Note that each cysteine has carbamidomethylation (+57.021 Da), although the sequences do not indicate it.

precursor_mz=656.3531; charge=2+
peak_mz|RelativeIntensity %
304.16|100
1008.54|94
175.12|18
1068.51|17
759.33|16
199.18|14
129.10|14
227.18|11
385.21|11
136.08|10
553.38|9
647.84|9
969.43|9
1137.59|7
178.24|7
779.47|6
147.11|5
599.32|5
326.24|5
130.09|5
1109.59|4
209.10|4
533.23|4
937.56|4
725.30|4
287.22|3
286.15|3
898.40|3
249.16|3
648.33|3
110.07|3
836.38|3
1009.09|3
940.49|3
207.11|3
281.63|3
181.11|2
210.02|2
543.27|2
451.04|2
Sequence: IIVARPENDER - 99%
Calculated mass: 1310.6943 Da
Precursor mass error: -2.0 ppm
Backbone bonds with an ion: 6 of 10
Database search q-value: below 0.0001
Measured neutral mass: 1310.692 Da
Peak annotations: 175.12 (y1), 199.18 (a2), 227.18 (b2), 286.15 (y2-H2O), 304.16 (y2), 326.24 (b3), 533.23 (y4), 543.27 (y9^2+), 553.38 (b5), 647.84 (parent-NH3^2+), 759.33 (y6), 779.47 (b7), 898.40 (y7-NH3), 969.43 (y8-NH3), 1008.54 (b9), 1068.51 (y9-NH3), 1109.59 (a10), 1137.59 (b10)

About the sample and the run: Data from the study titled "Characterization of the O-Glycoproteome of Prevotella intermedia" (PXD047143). Derived from Prevotella intermedia ATCC 25611 = DSM 20706. Recorded for this sample: strain: ATCC 25611. Protease used: trypsin. Instrument for these spectra: Orbitrap Fusion Lumos.